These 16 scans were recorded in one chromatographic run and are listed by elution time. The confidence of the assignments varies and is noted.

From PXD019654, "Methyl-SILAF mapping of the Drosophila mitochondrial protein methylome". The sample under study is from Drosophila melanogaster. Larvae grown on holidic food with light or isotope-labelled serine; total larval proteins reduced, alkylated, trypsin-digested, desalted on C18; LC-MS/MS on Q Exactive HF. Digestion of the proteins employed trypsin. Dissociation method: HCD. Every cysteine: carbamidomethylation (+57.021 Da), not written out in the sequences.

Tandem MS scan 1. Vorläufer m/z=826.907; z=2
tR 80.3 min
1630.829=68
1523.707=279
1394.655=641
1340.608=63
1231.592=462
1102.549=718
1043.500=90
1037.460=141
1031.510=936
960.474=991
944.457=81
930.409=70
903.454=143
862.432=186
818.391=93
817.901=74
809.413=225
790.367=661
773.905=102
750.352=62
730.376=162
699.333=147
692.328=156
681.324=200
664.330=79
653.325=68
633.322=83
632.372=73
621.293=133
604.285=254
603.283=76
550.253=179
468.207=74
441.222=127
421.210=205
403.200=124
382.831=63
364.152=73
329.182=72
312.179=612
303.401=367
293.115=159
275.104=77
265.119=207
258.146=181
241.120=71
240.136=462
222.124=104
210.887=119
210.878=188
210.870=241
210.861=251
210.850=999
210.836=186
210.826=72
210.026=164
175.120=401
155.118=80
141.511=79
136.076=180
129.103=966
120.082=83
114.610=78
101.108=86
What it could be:
1. KEYEAAGIWYEHR via the M+1 peak (0.99)
Explained intensity: 60%
Fragment assignments: 101.108 = a1+, 136.076 = imm Y, 175.120 = y1+, 240.136 = b2-H2O+, 241.120 = b2-NH3+, 258.146 = b2+, 265.119 = int. EY-CO, 275.104 = int. EY-H2O, 293.115 = int. EY, 312.179 = y2+, 364.152 = int. YEA, 403.200 = b3-H2O+, 421.210 = b3+, 441.222 = y3+, 550.253 = b4+, 603.283 = b5-H2O+, 604.285 = y4+, 621.293 = b5+, 664.330 = a6+, 692.328 = b6+, 790.367 = y5+, 862.432 = b8+, 903.454 = y6+, 960.474 = y7+, 1031.510 = y8+, 1102.549 = y9+, 1231.592 = y10+, 1394.655 = y11+, 1523.707 = y12+

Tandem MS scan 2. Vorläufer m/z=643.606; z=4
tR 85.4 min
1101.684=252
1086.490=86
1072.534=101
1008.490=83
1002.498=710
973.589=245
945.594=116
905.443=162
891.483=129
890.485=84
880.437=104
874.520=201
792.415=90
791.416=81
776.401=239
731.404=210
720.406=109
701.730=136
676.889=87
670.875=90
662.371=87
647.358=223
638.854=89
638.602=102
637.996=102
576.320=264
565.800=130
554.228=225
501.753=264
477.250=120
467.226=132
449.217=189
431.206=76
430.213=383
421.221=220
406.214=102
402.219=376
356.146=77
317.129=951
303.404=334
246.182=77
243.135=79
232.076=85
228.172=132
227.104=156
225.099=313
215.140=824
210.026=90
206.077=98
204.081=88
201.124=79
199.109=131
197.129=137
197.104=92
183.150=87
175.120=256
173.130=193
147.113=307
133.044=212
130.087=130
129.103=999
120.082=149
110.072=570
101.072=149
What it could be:
1. ELSHPIAREPPIVKPEEAVACVK via the M+2 peak (0.99)
Explained intensity: 52%; Source protein: GM14349p (anon-WO0153538.36, Q9VAC1); Taxon: Drosophila melanogaster
Fragment assignments: 110.072 = imm H, 129.103 = y1-H2O+, 130.087 = y1-NH3+, 133.044 = imm C(cam), 147.113 = y1+, 215.140 = a2+, 228.172 = y2-H2O+, 243.135 = b2+, 246.182 = y2+, 356.146 = int. PEE, 406.214 = y3+, 430.213 = int. VACV, 449.217 = b4-H2O+, 467.226 = b4+, 477.250 = y4+, 501.753 = y9++, 565.800 = b10++, 576.320 = y5+, 638.602 = precursor-H2O++++, 638.854 = precursor-H2O++++ isotope, 647.358 = y6+, 670.875 = b12++, 701.730 = y19+++, 720.406 = b13++, 776.401 = y7+, 905.443 = y8+, 1002.498 = y9+

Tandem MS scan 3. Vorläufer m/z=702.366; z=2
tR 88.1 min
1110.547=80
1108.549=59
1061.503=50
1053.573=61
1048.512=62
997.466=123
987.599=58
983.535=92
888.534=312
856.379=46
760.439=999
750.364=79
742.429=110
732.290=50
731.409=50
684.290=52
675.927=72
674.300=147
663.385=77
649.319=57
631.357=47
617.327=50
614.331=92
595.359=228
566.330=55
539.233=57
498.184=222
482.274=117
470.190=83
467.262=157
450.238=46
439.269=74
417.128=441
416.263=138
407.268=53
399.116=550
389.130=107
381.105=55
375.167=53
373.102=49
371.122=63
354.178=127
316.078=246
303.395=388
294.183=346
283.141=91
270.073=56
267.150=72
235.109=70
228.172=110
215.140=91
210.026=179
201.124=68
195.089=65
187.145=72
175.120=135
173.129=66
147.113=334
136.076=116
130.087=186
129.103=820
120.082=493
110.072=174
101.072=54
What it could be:
1. (fo)-DGDTVKPGQALFK (0.90)
Explained intensity: 64%; Source protein: Dihydrolipoyllysine-residue succinyltransferase component of 2-oxoglutarate dehydrogenase complex, mitochondrial (Dlst, Q9VGQ1); Taxon: Drosophila melanogaster
Fragment assignments: 101.072 = imm Q, 120.082 = imm F, 129.103 = y1-H2O+, 130.087 = y1-NH3+, 147.113 = y1+, 173.129 = int. TV-CO, 201.124 = int. TV, 228.172 = int. VK, 283.141 = int. PGQ, 294.183 = y2+, 316.078 = b3+, 354.178 = int. PGQA, 389.130 = a4+, 399.116 = b4-H2O+, 407.268 = y3+, 417.128 = b4+, 467.262 = int. PGQAL, 498.184 = b5-H2O+, 614.331 = int. PGQALF, 663.385 = y6+, 760.439 = y7+, 888.534 = y8+, 987.599 = y9+, 997.466 = b10+, 1110.547 = b11+

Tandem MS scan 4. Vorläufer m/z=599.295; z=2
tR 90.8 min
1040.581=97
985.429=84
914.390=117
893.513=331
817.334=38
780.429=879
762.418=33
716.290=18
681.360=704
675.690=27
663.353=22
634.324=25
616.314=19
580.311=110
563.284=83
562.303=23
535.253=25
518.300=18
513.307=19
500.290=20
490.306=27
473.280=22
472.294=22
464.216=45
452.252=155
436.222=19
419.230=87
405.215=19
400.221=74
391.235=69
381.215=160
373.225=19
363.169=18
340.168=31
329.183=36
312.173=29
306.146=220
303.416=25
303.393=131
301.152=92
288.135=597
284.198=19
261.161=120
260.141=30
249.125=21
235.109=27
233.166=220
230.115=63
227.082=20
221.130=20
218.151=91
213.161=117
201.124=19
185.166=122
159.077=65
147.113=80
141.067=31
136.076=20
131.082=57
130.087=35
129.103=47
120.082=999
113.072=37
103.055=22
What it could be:
1. VLAPTEFSPSQ and a sodium ion in place of a proton (+21.982 Da), position not fixed by the fragments (0.25)
Fragment assignments: 120.082 = imm F, 185.166 = a2+, 213.161 = b2+, 284.198 = b3+, 716.290 = y6+, 817.334 = y7+, 914.390 = y8+, 985.429 = y9+

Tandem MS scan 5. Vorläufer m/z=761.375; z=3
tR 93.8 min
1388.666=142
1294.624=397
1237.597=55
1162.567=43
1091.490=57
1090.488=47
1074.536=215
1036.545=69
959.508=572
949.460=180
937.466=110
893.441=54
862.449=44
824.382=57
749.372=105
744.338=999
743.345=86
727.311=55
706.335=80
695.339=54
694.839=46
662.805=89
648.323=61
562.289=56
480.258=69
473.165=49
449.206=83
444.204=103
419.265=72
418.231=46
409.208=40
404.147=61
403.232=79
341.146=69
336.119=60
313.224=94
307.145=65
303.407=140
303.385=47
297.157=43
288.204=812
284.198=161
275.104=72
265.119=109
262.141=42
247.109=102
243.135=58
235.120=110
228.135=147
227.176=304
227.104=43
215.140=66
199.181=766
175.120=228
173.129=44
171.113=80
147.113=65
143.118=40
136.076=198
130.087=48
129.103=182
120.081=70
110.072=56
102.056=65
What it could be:
1. IGGLSSSYQPENVGSVYVHCK via the M+1 peak (0.90)
Explained intensity: 19%; Source protein: Phosphatidylglycerophosphatase and protein-tyrosine phosphatase 1 (PTPMT1, Q86BN8); Taxon: Drosophila melanogaster
Fragment assignments: 102.056 = imm E, 110.072 = imm H, 129.103 = y1-H2O+, 130.087 = y1-NH3+, 136.076 = imm Y, 143.118 = a2+, 147.113 = y1+, 171.113 = b2+, 228.135 = b3+, 307.145 = y2+, 444.204 = y3+, 694.839 = y12++, 695.339 = y12++ isotope, 706.335 = y5+, 893.441 = b9+, 949.460 = y8+, 1162.567 = y10+, 1388.666 = y12+

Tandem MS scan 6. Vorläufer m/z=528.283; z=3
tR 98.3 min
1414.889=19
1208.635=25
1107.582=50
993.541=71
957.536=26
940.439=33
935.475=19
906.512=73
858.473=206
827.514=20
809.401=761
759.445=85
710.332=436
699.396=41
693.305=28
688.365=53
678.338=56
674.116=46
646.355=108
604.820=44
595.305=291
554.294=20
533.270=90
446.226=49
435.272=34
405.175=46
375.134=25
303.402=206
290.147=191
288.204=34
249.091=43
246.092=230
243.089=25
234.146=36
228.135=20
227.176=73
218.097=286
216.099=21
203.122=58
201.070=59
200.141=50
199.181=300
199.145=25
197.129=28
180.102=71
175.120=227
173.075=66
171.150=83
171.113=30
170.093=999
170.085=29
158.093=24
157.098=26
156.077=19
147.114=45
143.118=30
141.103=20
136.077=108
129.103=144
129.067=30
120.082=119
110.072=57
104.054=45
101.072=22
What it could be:
1. LLM(ox)TNSFLLKDDR via the M+1 peak (0.99)
Explained intensity: 25%; Source protein: Probable cytochrome P450 12c1, mitochondrial (Cyp12c1, Q9VVR9); Taxon: Drosophila melanogaster
Fragment assignments: 104.054 = imm M, 120.082 = imm F, 158.093 = y1-NH3+, 175.120 = y1+, 199.181 = a2+, 227.176 = b2+, 290.147 = y2+, 405.175 = y3+, 533.270 = y4+, 554.294 = y9++, 604.820 = y10++, 646.355 = y5+, 678.338 = y11++, 759.445 = y6+, 906.512 = y7+, 993.541 = y8+, 1107.582 = y9+, 1208.635 = y10+

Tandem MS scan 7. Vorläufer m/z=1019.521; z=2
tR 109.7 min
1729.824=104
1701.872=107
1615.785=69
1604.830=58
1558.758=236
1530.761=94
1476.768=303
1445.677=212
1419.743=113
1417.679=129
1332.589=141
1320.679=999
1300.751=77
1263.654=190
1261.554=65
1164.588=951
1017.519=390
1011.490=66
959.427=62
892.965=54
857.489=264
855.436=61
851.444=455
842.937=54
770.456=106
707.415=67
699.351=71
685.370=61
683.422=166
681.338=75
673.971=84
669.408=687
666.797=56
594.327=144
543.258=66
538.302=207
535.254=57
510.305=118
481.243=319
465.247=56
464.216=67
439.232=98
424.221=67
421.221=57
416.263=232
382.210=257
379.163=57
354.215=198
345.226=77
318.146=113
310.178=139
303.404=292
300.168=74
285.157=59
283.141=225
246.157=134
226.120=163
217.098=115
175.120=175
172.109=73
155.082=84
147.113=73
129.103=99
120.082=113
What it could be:
1. FSTPGAGVGVFCSTPGVAVAR via the M+1 peak (0.99)
Explained intensity: 64%; Source protein: Enoyl-CoA hydratase domain-containing protein 3, mitochondrial (Dmel\CG6984, Q7K1C3); Taxon: Drosophila melanogaster
Fragment assignments: 120.082 = imm F, 155.082 = int. PG, 175.120 = y1+, 217.098 = b2-H2O+, 226.120 = int. PGA, 246.157 = y2+, 283.141 = int. PGAG, 285.157 = int. GAGV, 318.146 = b3-H2O+, 345.226 = y3+, 382.210 = int. PGAGV, 416.263 = y4+, 439.232 = int. PGAGVG, 543.258 = b6-H2O+, 669.408 = y7+, 699.351 = b8-H2O+, 770.456 = y8+, 842.937 = y18-NH3++, 851.444 = y18++, 855.436 = b10-H2O+, 857.489 = y9+, 892.965 = y19-H2O++, 1017.519 = y10+, 1164.588 = y11+, 1263.654 = y12+, 1320.679 = y13+, 1419.743 = y14+, 1476.768 = y15+, 1604.830 = y17+, 1701.872 = y18+

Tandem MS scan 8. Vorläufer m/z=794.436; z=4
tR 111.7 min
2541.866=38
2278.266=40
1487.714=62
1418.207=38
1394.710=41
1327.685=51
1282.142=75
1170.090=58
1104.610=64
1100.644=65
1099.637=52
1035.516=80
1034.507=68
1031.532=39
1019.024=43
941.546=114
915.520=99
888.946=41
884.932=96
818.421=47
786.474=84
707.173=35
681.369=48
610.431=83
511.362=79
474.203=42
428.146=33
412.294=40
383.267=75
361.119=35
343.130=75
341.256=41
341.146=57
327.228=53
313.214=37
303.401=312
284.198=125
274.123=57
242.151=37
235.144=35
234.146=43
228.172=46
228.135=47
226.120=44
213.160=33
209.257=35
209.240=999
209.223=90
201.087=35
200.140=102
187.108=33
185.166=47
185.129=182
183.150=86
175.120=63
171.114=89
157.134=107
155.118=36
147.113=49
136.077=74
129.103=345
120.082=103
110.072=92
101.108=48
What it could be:
1. KVIAVVPQDSVLFHNTIEHNIHYGNLSK via the M+2 peak (0.90)
Explained intensity: 23%
Fragment assignments: 101.108 = a1+, 110.072 = imm H, 120.082 = imm F, 129.103 = y1-H2O+, 136.077 = imm Y, 147.113 = y1+, 228.172 = b2+, 234.146 = y2+, 341.256 = b3+, 412.294 = b4+, 511.362 = b5+, 610.431 = b6+, 818.421 = y7+, 888.946 = y15++, 1019.024 = y17++, 1282.142 = y22++

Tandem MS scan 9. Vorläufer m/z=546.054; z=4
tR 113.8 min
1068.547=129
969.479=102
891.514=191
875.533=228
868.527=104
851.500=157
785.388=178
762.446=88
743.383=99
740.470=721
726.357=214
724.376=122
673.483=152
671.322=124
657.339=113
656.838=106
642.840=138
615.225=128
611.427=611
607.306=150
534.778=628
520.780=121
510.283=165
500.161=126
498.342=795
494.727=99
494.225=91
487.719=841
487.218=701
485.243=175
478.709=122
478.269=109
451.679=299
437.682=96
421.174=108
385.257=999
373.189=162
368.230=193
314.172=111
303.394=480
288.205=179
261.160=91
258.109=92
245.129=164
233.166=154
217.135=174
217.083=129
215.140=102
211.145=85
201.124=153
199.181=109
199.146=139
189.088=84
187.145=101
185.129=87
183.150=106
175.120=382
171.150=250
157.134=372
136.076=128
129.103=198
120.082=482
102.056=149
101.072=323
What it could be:
1. GRAPQSEKDVPFQEILPLR via the M+1 peak (0.99)
Explained intensity: 54%; Source protein: IP05433p (Dmel\CG12848, Q9W114); Taxon: Drosophila melanogaster
Fragment assignments: 101.072 = imm Q, 102.056 = imm E, 120.082 = imm F, 175.120 = y1+, 183.150 = int. LP-CO, 189.088 = int. SE-CO, 211.145 = int. LP, 217.083 = int. SE, 217.135 = int. PF-CO, 245.129 = int. PF, 258.109 = int. QE, 288.205 = y2+, 368.230 = y3-NH3+, 373.189 = int. PFQ, 385.257 = y3+, 485.243 = b9++, 498.342 = y4+, 510.283 = b5+, 534.778 = b10++, 611.427 = y5+, 656.838 = b12++, 657.339 = b12++ isotope, 726.357 = b7+, 740.470 = y6+, 785.388 = b14++, 851.500 = y7-NH3+, 868.527 = y7+, 969.479 = b9+, 1068.547 = b10+

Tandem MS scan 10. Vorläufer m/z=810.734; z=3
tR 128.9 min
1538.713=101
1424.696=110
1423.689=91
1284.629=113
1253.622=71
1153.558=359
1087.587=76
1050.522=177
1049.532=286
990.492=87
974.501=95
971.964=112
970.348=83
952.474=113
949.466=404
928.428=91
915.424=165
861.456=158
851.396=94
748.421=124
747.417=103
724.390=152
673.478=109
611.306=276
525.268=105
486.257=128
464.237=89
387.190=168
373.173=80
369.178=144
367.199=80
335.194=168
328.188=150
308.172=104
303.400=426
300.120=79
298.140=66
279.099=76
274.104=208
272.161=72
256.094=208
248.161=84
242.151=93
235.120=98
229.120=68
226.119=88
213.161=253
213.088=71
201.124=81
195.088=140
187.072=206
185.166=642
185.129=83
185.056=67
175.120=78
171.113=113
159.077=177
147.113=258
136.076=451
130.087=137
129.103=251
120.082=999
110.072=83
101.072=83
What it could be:
1. VLDSALGAYDGNVYEHIFESTK via the M+2 peak (0.99)
Explained intensity: 64%; Source protein: Acyl-coenzyme A oxidase 1 (Acox1, Q7KML2); Taxon: Drosophila melanogaster
Fragment assignments: 110.072 = imm H, 120.082 = imm F, 129.103 = y1-H2O+, 130.087 = y1-NH3+, 136.076 = imm Y, 147.113 = y1+, 159.077 = int. SA, 171.113 = int. LG, 185.129 = int. AL, 185.166 = a2+, 201.124 = int. LD-CO, 213.161 = b2+, 229.120 = int. LD, 242.151 = int. ALG, 248.161 = y2+, 256.094 = int. DSA-H2O, 272.161 = int. SAL, 274.104 = int. DSA, 279.099 = int. YD, 328.188 = b3+, 335.194 = y3+, 387.190 = int. LDSA, 464.237 = y4+, 486.257 = b5+, 611.306 = y5+, 724.390 = y6+, 851.396 = y14++, 861.456 = y7+, 915.424 = y16++, 971.964 = y17++, 990.492 = y8+, 1153.558 = y9+, 1423.689 = y12+, 1424.696 = y12+ isotope, 1538.713 = y13+

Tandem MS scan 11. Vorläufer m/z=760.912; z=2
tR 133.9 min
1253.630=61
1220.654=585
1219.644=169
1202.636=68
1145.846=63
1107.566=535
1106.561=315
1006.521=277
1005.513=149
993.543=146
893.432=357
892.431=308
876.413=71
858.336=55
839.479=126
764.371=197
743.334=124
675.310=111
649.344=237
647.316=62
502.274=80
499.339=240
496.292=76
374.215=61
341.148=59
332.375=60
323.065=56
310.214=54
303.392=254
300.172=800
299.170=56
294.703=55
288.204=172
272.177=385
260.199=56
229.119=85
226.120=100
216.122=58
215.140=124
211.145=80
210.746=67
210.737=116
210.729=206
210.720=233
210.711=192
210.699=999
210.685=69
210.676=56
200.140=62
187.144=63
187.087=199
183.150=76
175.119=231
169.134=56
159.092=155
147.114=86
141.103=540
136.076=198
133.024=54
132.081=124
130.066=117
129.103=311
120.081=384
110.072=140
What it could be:
1. LWLTLQDFQQAR via the M+2 peak (0.99)
Explained intensity: 45%; Source protein: leucine--tRNA ligase (LeuRS-m, Q9VZ82); Taxon: Drosophila melanogaster
Fragment assignments: 120.081 = imm F, 159.092 = imm W, 175.119 = y1+, 272.177 = a2+, 300.172 = b2+, 374.215 = y3+, 496.292 = b4-H2O+, 502.274 = y4+, 649.344 = y5+, 764.371 = y6+, 892.431 = y7+, 893.432 = y7+ isotope, 1005.513 = y8+, 1006.521 = y8+ isotope, 1106.561 = y9+, 1107.566 = y9+ isotope, 1219.644 = y10+, 1220.654 = y10+ isotope

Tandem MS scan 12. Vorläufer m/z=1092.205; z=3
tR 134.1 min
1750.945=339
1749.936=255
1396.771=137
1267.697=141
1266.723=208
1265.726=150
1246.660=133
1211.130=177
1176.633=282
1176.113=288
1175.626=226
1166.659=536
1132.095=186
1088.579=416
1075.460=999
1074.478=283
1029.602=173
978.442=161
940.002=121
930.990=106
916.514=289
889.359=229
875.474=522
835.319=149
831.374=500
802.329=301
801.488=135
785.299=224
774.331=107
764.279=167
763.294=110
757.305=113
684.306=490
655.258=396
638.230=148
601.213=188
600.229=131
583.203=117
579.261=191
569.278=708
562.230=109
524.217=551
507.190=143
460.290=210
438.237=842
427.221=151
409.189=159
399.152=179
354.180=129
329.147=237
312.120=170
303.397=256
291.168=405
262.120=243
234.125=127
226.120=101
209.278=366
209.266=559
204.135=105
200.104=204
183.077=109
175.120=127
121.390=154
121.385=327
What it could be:
1. QAESSDYAASSPTVEPQQMVHIDELVATIR via the M+2 peak (0.99)
Explained intensity: 37%; Source protein: Mitochondrial proton/calcium exchanger protein (Letm1, P91927); Taxon: Drosophila melanogaster
Fragment assignments: 175.120 = y1+, 183.077 = b2-NH3+, 200.104 = b2+, 312.120 = b3-NH3+, 329.147 = b3+, 354.180 = int. PQQ, 399.152 = b4-NH3+, 427.221 = int. PTVE, 460.290 = y4+, 600.229 = b6-H2O+, 601.213 = b6-NH3+, 763.294 = b7-H2O+, 764.279 = b7-NH3+, 801.488 = y7+, 835.319 = b8-NH3+, 875.474 = y15++, 916.514 = y8+, 930.990 = y16-H2O++, 940.002 = y16++, 1029.602 = y9+, 1088.579 = y19++, 1132.095 = y20++, 1166.659 = y10+, 1211.130 = y22++, 1246.660 = y23++, 1265.726 = y11+, 1266.723 = y11+ isotope, 1396.771 = y12+, 1749.936 = y15+, 1750.945 = y15+ isotope

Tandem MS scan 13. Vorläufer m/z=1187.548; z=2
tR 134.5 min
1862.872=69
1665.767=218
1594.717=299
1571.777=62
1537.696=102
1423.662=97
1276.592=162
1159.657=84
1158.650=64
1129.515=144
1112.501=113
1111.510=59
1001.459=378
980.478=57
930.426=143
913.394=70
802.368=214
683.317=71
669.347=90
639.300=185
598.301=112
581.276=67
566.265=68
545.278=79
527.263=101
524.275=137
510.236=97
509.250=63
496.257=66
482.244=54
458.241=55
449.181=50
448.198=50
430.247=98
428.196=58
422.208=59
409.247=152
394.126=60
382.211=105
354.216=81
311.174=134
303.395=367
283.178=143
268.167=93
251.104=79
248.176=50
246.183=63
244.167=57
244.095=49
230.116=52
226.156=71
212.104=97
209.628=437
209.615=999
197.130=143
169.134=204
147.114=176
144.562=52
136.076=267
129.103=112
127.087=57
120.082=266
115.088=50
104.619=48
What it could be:
1. YSFGGPVAGNFFQAQYDDYVK via the M+1 peak (0.99)
Explained intensity: 46%; Source protein: LP12095p (Pebp1, Q9VD01); Taxon: Drosophila melanogaster
Fragment assignments: 120.082 = imm F, 129.103 = y1-H2O+, 136.076 = imm Y, 147.114 = y1+, 212.104 = int. GGP, 246.183 = y2+, 251.104 = b2+, 268.167 = int. PVA, 311.174 = int. GGPV, 394.126 = int. YDD, 409.247 = y3+, 524.275 = y4+, 639.300 = y5+, 802.368 = y6+, 913.394 = y7-NH3+, 930.426 = y7+, 1001.459 = y8+, 1111.510 = y9-H2O+, 1112.501 = y9-NH3+, 1129.515 = y9+, 1276.592 = y10+, 1423.662 = y11+, 1537.696 = y12+, 1594.717 = y13+, 1665.767 = y14+

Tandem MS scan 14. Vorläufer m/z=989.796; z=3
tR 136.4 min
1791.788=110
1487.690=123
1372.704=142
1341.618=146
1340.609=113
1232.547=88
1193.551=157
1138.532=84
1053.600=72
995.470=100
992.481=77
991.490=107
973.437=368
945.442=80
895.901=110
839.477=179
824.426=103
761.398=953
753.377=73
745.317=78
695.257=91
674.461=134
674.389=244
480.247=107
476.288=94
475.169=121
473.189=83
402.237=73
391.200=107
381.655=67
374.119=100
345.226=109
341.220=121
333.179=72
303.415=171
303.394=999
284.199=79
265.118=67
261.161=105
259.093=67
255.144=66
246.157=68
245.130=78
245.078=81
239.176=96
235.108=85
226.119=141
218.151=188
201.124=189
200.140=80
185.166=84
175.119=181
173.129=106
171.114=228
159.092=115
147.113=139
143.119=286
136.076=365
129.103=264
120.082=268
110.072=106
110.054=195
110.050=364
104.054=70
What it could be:
1. GILGYTDEEVVSTDFFSDTHSSVFDAK via the M+1 peak (0.99)
Explained intensity: 37%; Source protein: Glyceraldehyde-3-phosphate dehydrogenase 1 (Gapdh1, P07486); Taxon: Drosophila melanogaster
Fragment assignments: 110.072 = imm H, 120.082 = imm F, 129.103 = y1-H2O+, 136.076 = imm Y, 143.119 = a2+, 147.113 = y1+, 171.114 = b2+, 200.140 = y2-H2O+, 201.124 = y2-NH3+, 218.151 = y2+, 284.199 = b3+, 333.179 = y3+, 341.220 = b4+, 374.119 = int. DEE, 473.189 = int. DEEV, 475.169 = int. TDEE, 480.247 = y4+, 753.377 = y7+, 895.901 = y16++, 945.442 = y17++, 991.490 = y9+, 1193.551 = y11+, 1340.609 = y12+, 1341.618 = y12+ isotope, 1487.690 = y13+

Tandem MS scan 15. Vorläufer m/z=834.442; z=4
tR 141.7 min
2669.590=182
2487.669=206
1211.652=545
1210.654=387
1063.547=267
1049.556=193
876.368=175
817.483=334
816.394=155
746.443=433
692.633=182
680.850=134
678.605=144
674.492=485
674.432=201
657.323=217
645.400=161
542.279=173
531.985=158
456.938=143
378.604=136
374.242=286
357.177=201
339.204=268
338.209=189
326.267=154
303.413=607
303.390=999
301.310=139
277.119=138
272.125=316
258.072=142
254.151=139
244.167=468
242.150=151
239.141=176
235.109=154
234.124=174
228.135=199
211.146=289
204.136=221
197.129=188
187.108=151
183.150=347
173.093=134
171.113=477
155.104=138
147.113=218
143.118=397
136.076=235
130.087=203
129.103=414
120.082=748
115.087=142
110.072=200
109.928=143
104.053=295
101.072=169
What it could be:
1. EAALGTNPLSLGANATNGDKFLLDMATTAVAVGK via the M+3 peak (0.70)
2. EAALGTNPLSLGANATN(deam)GDKFLLDMATTAVAVGK via the M+2 peak (0.15)
Fragment assignments, taking the likeliest candidate: 104.053 = imm M, 120.082 = imm F, 129.103 = y1-H2O+, 130.087 = y1-NH3+, 147.113 = y1+, 173.093 = a2+, 187.108 = y2-NH3+, 204.136 = y2+, 228.135 = int. AVG, 242.150 = int. ALG, 272.125 = b3+, 374.242 = y4+, 645.400 = y7+, 657.323 = b7+, 746.443 = y8+, 817.483 = y9+, 1049.556 = b11-H2O+, 1063.547 = y11+

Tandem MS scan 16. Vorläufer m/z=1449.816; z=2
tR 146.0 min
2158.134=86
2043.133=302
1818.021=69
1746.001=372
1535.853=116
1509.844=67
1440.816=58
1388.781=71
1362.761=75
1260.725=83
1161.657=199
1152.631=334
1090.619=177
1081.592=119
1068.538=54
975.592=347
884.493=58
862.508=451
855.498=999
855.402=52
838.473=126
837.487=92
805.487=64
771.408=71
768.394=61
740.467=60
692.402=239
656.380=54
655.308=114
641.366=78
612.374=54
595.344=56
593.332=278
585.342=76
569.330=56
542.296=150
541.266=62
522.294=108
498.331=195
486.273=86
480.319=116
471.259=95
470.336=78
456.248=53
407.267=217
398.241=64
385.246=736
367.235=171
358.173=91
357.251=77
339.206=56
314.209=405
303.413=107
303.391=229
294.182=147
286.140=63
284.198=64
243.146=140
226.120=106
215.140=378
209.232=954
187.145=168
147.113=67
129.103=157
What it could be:
1. TIVAINKDPEAPIFQVADIGIVADLFK via the M+1 peak (0.99)
Explained intensity: 78%; Source protein: LD07532p (wal, Q7KLW5); Taxon: Drosophila melanogaster
Fragment assignments: 129.103 = y1-H2O+, 147.113 = y1+, 187.145 = a2+, 215.140 = b2+, 243.146 = int. NK, 284.198 = int. IVA, 286.140 = int. VAD, 294.182 = y2+, 314.209 = b3+, 357.251 = a4+, 358.173 = int. NKD, 367.235 = b4-H2O+, 385.246 = b4+, 398.241 = int. VAIN, 407.267 = y3+, 470.336 = a5+, 471.259 = int. INKD, 480.319 = b5-H2O+, 486.273 = int. PIFQ, 498.331 = b5+, 522.294 = y4+, 585.342 = int. PIFQV, 593.332 = y5+, 595.344 = b6-NH3+, 612.374 = b6+, 656.380 = int. PIFQVA, 692.402 = y6+, 740.467 = b7+, 805.487 = y7+, 837.487 = b8-H2O+, 838.473 = b8-NH3+, 855.498 = b8+, 862.508 = y8+, 975.592 = y9+, 1081.592 = b10+, 1090.619 = y10+, 1152.631 = b11+, 1161.657 = y11+, 1260.725 = y12+, 1362.761 = b13+, 1388.781 = y13+, 1509.844 = b14+, 1535.853 = y14+, 1746.001 = y16+, 2043.133 = y19+, 2158.134 = y20+